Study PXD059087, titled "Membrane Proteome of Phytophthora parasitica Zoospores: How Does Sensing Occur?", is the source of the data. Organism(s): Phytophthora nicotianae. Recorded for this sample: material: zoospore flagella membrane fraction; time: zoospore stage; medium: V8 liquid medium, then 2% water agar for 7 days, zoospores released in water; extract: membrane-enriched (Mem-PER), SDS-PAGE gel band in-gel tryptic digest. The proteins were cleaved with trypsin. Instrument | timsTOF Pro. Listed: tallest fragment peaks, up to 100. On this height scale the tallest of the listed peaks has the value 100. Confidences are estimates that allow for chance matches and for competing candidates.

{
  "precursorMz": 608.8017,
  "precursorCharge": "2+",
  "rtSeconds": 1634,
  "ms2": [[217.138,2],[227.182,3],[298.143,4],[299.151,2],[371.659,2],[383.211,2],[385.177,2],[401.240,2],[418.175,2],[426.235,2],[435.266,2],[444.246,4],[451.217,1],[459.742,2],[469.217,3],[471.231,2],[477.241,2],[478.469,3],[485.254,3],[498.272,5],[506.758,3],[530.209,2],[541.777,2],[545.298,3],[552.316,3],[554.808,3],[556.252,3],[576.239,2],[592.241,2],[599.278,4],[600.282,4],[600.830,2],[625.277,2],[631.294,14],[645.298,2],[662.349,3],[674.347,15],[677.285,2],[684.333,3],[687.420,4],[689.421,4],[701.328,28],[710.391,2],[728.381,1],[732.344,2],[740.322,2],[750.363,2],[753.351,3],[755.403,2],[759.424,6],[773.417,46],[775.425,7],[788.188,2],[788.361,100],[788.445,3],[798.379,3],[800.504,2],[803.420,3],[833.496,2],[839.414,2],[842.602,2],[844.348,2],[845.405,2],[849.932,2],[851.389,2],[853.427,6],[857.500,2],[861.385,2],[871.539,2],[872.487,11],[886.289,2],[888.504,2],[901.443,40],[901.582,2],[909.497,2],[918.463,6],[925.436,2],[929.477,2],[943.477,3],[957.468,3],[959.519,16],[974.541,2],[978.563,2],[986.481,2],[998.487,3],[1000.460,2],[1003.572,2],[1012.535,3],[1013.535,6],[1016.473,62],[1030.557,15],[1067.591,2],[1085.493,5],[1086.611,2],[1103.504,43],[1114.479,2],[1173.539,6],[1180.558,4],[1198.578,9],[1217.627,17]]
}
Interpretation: LSDLSTDYFR
Reliability: 99%
Calculated monoisotopic mass: 1215.5772 Da; Error: +9.6 ppm; Cleavages seen: 7 of 9; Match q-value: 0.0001; Precursor neutral mass: 1215.589 Da; Residues the ladder does not order: Y8-R10
Peak annotations: b3-H2O (298.143), y3 (485.254), y4 (600.282), y5 (701.328), b7 (732.344), y6 (788.361), y7 (901.443), y8 (1016.473), y9-H2O (1085.493), y9 (1103.504)